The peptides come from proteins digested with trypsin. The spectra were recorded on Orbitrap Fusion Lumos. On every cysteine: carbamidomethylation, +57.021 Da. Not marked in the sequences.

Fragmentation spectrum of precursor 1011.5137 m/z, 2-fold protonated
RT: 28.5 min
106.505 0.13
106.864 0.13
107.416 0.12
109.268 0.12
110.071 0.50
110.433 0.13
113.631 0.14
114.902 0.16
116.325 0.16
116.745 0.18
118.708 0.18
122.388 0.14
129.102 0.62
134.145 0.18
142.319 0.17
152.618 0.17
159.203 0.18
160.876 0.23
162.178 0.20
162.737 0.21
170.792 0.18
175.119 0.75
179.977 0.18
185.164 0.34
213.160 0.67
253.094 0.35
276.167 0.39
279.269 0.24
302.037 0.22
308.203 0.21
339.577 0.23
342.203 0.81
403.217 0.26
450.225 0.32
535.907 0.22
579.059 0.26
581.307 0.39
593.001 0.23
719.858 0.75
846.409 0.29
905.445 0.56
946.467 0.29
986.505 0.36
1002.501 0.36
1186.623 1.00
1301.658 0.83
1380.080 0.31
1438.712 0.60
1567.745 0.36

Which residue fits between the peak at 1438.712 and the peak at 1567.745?
Peak-to-peak difference 129.033; matches glutamate (E), residue mass 129.043.

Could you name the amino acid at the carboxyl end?
Arginine [R].

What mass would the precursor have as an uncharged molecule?
2021.013 Da, the result of (m/z minus 1.00728) times 2.

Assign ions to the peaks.
175.119 is y1, 581.307 is y4, 986.505 is y7, 1186.623 is y9, 1301.658 is y10, 1438.712 is y11, 719.858 is y11^2, 1567.745 is y12, 905.445 is y14^2, 213.160 is b2, 342.203 is b3, 185.164 is a2, 1002.501 is precursor-H2O^2, 253.094 is internal-HD, 110.071 is immonium H

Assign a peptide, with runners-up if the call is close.
VLELEHDSLYNKYKDR
Estimated probability: 99%

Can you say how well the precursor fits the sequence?
theoretical_mz=1011.5182; error=-4.4 ppm.

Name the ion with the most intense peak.
Assignment for m/z 1186.623: y9, i.e. the last 9 residues (SLYNKYKDR), charge 1+.